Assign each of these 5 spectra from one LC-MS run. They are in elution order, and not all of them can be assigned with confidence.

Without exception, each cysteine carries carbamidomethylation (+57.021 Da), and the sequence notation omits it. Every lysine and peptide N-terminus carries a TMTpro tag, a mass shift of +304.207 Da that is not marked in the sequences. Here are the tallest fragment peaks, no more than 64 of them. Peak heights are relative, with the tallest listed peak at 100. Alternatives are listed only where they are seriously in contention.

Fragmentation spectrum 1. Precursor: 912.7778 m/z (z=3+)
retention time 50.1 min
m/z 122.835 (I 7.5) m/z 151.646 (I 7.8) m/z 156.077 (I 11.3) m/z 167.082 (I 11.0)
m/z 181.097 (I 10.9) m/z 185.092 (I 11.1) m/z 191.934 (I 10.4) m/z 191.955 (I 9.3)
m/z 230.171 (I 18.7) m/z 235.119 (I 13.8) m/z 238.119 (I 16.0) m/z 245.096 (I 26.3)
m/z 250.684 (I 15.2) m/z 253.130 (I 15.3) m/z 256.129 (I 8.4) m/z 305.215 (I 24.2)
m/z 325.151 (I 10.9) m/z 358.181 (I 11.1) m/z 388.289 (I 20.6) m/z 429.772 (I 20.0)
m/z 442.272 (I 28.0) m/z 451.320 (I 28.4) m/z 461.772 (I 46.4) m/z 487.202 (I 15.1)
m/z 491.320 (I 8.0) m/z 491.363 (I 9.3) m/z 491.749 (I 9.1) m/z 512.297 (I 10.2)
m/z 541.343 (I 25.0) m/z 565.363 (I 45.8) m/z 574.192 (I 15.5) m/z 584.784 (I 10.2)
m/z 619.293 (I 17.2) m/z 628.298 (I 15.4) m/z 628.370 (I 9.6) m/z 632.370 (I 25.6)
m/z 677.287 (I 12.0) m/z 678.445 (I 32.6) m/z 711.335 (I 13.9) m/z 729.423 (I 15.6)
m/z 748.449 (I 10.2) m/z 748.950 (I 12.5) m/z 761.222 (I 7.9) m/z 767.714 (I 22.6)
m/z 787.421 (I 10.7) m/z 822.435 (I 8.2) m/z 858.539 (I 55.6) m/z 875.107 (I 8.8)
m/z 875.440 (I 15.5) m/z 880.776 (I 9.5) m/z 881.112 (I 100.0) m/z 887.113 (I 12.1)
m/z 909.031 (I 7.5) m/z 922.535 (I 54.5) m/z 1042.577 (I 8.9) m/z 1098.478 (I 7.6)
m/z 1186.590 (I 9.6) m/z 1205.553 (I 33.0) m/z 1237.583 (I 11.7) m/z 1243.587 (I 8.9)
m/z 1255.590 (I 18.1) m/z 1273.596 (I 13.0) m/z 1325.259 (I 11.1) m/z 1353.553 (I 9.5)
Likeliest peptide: HVSTS(+79.97)SDEGSPSASTPM(+15.99)INK (50%); alternatively HVSTSS(+79.97)DEGSPSASTPM(+15.99)INK (30%); alternatively HVSTSSDEGS(+79.97)PSASTPM(+15.99)INK (10%)
Too few site-determining ions to place the modification firmly.
Fragment assignments under the best match: 238.119 -> int. PSA-H2O; 256.129 -> int. PSA; 305.215 -> tag ion; 358.181 -> int. PM(+15.99)I; 429.772 -> y5-CH4SO²⁺; 442.272 -> b1; 451.320 -> y1; 461.772 -> y5²⁺; 512.297 -> y6²⁺; 541.343 -> b2; 565.363 -> y2; 628.370 -> b3; 677.287 -> b10-H2O²⁺; 678.445 -> y3; 729.423 -> b4; 858.539 -> y5-CH4SO; 922.535 -> y5; 1098.478 -> b7; 1273.596 -> b10-H3PO4; 1353.553 -> b10-H2O

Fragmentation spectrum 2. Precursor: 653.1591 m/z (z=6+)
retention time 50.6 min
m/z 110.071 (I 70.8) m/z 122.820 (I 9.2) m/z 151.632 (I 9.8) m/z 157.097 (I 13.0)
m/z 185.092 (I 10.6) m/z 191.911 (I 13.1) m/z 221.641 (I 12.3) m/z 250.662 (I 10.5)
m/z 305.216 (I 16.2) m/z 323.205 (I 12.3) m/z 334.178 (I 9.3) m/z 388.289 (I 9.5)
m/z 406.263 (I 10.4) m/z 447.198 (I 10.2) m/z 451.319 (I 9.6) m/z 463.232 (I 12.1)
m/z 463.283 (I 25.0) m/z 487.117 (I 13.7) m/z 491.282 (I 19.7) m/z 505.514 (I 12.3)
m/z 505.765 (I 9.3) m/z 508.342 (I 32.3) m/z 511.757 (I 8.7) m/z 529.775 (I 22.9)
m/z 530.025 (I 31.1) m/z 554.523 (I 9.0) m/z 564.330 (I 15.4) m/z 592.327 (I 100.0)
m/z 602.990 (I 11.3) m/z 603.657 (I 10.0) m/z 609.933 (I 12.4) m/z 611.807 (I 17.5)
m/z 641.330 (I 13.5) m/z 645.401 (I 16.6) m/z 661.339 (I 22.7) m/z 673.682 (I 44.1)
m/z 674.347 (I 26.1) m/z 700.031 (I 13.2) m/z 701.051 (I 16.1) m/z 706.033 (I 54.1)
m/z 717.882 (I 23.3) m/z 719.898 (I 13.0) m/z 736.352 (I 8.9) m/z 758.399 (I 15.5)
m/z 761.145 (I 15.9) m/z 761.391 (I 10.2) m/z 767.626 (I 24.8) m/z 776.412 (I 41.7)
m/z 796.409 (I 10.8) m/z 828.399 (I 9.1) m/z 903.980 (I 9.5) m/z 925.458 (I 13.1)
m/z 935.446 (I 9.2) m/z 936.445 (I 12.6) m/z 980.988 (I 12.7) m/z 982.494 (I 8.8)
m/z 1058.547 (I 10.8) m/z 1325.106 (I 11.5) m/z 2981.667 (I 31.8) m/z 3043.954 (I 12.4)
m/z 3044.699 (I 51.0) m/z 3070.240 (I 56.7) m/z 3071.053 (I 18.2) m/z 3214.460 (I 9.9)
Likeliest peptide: TGEPSPPHDVLHEPPDTVS(+79.97)DDDKDHGK (65%); alternatively TGEPSPPHDVLHEPPDT(+79.97)VSDDDKDHGK (30%)
Too few site-determining ions to place the modification firmly.
Fragment assignments under the best match: 110.071 -> H immonium; 305.216 -> tag ion; 323.205 -> y3²⁺; 406.263 -> b1; 447.198 -> int. PPHD; 451.319 -> y1; 463.283 -> b2; 508.342 -> y2; 564.330 -> a3; 592.327 -> b3; 611.807 -> b9²⁺; 645.401 -> y3; 661.339 -> b10²⁺; 717.882 -> b11²⁺; 758.399 -> b5-H2O; 776.412 -> b5; 903.980 -> y11-H3PO4²⁺; 936.445 -> y19³⁺; 1058.547 -> y14-H3PO4²⁺

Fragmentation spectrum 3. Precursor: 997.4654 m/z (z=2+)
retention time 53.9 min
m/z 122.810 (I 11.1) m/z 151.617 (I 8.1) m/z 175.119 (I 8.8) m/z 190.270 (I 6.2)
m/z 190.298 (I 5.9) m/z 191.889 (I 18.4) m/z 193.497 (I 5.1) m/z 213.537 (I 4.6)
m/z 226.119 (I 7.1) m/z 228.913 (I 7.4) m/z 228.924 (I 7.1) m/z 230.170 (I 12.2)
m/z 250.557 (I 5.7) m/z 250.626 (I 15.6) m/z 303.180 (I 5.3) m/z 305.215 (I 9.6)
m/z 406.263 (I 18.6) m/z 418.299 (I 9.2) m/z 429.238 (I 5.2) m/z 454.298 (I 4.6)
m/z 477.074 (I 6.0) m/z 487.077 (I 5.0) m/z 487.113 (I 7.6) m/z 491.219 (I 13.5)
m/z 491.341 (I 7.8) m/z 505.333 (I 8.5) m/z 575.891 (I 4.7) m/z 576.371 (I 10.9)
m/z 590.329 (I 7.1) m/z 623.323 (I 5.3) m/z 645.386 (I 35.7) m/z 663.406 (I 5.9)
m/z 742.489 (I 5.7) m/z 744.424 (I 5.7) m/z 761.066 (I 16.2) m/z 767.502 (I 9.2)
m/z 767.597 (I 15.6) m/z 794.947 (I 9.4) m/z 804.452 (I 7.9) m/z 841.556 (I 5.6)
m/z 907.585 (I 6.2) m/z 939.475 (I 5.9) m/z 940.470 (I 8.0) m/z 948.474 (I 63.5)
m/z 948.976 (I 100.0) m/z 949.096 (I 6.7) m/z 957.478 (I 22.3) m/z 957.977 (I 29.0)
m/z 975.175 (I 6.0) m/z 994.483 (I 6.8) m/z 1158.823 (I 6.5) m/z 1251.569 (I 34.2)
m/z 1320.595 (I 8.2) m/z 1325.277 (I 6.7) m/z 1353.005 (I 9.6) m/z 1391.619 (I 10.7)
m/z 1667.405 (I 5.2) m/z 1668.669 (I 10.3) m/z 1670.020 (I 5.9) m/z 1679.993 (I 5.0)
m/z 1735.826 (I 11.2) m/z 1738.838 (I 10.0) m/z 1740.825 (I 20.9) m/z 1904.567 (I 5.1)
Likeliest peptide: TVAS(+79.97)PCSSTESLSQR (99%)
Cleavages seen: 8 of 14; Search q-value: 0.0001; Order not fixed by the main ion series: P5-C6, S7-E10, S11-S13
Fragment assignments: 175.119 -> y1; 303.180 -> y2; 305.215 -> tag ion; 406.263 -> b1; 505.333 -> b2; 576.371 -> b3; 590.329 -> y5; 645.386 -> b4-H3PO4; 948.474 -> p-H3PO4²⁺; 948.976 -> p-H3PO4²⁺ iso1; 994.483 -> y9; 1251.569 -> y11; 1320.595 -> y12-H3PO4; 1391.619 -> y13-H3PO4

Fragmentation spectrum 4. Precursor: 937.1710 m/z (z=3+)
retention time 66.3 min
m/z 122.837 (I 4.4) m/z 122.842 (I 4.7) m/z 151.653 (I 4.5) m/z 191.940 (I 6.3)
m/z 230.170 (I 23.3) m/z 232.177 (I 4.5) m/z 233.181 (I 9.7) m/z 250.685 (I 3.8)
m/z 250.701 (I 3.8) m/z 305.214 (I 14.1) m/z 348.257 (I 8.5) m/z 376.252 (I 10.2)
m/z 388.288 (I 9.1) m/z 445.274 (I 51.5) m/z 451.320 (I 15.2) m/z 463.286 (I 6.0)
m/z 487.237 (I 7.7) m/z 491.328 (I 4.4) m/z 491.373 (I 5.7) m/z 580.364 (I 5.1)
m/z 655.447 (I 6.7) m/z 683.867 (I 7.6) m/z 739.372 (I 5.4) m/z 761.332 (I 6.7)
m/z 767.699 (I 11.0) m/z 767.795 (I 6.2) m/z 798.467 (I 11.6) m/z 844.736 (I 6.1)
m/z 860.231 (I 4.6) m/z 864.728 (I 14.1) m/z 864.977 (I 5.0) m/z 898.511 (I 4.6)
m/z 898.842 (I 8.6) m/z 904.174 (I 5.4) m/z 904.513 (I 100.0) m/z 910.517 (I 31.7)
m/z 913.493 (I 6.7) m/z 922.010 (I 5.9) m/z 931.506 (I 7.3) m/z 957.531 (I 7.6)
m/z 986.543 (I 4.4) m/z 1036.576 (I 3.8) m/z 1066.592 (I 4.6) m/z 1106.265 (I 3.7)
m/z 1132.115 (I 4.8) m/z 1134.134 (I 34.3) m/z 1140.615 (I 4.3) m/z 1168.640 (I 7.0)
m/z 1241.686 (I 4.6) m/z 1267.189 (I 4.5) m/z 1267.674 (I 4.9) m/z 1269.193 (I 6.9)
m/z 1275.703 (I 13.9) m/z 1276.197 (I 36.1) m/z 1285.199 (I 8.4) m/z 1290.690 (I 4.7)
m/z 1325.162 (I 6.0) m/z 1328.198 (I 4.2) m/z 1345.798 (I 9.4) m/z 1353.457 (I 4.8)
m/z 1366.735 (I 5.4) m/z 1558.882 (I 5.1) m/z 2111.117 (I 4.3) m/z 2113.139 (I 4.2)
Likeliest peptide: AS(+79.97)PVVEERPDKDFAEK (99%)
Cleavages seen: 10 of 15; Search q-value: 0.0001; Order not fixed by the main ion series: P3-V4, E7-D10, F13-A14
Fragment assignments: 305.214 -> tag ion; 348.257 -> a1; 376.252 -> b1; 445.274 -> b2-H3PO4; 451.320 -> y1; 580.364 -> y2; 683.867 -> b10-H3PO4²⁺; 739.372 -> b4; 798.467 -> y4; 904.513 -> p-H3PO4³⁺; 913.493 -> y5; 922.010 -> y10²⁺; 931.506 -> p-NH3³⁺; 957.531 -> b12-H3PO4²⁺; 986.543 -> y11²⁺; 1066.592 -> b14-H3PO4²⁺; 1134.134 -> y14²⁺; 1168.640 -> y15-H3PO4²⁺; 1345.798 -> y6; 1366.735 -> b10-H3PO4

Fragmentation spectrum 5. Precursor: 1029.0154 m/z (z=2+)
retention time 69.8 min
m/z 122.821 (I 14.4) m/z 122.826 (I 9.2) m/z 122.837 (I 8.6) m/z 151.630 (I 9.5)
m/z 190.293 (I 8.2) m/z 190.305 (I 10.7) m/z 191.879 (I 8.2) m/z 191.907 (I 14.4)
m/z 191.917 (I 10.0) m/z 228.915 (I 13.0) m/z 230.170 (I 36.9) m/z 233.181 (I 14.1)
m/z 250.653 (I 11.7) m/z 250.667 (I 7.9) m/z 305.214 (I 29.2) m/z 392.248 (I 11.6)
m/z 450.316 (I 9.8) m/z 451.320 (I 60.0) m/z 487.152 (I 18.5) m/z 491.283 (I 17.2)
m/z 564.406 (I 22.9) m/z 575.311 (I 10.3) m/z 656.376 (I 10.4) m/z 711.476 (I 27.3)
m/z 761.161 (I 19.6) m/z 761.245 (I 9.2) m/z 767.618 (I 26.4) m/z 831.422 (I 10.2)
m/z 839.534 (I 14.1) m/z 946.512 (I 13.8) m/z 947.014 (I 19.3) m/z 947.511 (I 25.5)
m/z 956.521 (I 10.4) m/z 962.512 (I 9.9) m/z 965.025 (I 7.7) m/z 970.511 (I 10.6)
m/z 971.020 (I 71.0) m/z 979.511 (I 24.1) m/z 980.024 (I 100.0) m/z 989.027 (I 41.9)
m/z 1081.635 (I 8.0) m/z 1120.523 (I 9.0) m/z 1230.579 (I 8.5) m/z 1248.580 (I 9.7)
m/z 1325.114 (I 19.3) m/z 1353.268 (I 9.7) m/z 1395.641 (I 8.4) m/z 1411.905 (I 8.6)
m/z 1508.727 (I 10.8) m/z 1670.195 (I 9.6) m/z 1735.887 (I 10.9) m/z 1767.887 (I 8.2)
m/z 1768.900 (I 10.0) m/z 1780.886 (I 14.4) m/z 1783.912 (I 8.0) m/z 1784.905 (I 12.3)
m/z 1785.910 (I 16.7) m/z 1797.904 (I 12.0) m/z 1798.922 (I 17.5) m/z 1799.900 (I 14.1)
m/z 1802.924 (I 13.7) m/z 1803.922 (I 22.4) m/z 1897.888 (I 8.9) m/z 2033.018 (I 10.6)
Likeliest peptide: SS(+79.97)NSSENQQFLK (60%); alternatively SSNS(+79.97)SENQQFLK (25%); alternatively SSNSS(+79.97)ENQQFLK (10%)
Too few site-determining ions to place the modification firmly.
Fragment assignments under the best match: 305.214 -> tag ion; 392.248 -> b1; 451.320 -> y1; 564.406 -> y2; 575.311 -> b3-H3PO4; 711.476 -> y3; 839.534 -> y4; 980.024 -> p-H3PO4²⁺; 1081.635 -> y6; 1120.523 -> b8-H3PO4; 1248.580 -> b9-H3PO4; 1395.641 -> b10-H3PO4; 1508.727 -> b11-H3PO4

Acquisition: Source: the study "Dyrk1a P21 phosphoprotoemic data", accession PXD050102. Organism of origin: Mus musculus. Conditions of this sample: material: whole brain; time: postnatal day 21; extract: phosphopeptide immunoaffinity enrichment. Proteolysis was carried out with trypsin. Spectra were acquired by HCD fragmentation; the instrument was Orbitrap Fusion.